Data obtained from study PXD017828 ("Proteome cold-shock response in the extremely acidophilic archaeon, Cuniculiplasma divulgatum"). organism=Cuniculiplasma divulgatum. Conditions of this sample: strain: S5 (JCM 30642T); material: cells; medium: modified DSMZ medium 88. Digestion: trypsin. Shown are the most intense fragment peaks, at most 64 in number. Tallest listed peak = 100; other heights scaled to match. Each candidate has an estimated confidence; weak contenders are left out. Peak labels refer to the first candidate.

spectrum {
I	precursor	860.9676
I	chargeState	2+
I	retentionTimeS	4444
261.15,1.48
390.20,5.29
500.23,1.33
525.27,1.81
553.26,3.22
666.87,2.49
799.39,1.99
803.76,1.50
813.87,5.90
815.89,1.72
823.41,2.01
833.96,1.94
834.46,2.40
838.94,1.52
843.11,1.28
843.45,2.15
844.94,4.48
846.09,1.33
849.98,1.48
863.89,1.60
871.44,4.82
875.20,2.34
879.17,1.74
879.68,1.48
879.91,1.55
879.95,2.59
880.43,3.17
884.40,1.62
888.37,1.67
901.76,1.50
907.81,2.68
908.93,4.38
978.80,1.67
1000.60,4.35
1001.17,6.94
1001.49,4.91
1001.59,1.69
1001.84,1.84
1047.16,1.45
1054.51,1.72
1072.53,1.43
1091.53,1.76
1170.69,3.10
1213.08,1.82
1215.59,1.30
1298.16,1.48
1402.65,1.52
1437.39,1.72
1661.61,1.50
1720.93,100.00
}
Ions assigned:
- 261.15: b(2) +IF
- 390.20: b(3) +E
- 553.26: b(4) +Y
- 525.27: a(4)
- 1720.93: precursor
First choice: IFEYPAPLPLIYER (60%); anything else (40%)
Precursor neutral mass: 1719.921 Da